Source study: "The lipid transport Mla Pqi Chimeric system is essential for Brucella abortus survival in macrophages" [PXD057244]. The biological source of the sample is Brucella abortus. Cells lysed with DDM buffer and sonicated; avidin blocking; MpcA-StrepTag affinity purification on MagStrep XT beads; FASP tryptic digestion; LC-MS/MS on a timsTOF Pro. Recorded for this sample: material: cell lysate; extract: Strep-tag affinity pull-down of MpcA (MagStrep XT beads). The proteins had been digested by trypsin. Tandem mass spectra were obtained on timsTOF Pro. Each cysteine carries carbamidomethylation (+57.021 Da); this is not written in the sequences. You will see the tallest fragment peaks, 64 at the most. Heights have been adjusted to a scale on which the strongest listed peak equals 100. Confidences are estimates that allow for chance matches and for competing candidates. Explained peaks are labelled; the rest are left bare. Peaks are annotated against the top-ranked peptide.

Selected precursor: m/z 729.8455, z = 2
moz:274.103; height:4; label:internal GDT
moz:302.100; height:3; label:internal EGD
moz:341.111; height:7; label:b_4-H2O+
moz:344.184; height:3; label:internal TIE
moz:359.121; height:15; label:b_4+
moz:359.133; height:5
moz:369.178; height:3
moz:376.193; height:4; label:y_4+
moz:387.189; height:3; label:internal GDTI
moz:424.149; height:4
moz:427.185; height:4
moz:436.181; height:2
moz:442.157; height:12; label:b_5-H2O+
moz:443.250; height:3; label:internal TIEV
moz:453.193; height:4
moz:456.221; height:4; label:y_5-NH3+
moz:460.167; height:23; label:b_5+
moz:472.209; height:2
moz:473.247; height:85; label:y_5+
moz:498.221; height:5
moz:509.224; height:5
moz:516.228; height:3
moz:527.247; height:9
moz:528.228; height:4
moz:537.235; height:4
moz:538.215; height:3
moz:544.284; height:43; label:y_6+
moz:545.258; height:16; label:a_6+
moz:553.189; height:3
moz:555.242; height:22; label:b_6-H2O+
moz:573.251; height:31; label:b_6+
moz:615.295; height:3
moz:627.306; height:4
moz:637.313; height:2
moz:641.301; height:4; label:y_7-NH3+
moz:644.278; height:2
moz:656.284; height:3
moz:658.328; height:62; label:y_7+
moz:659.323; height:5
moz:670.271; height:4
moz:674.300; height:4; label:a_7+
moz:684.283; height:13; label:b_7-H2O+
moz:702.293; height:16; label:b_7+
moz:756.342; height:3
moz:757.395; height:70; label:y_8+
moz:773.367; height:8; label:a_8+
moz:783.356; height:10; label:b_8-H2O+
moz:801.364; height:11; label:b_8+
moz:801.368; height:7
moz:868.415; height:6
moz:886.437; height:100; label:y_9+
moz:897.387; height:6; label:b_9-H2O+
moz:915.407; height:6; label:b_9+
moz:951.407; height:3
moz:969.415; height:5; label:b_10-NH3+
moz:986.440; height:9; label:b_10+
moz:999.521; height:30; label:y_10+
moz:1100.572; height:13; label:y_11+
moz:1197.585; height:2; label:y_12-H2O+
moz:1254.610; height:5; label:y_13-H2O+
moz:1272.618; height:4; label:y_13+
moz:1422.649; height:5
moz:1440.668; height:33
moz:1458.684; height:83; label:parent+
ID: GEGDTIEVNAPGGSR
Certainty: 99%
Mods: none
Calculated mass: 1457.6746 Da
Precursor error: +1.2 ppm
Bonds covered: 9 of 14
Organism: Brucella abortus
Observed mass: 1457.676 Da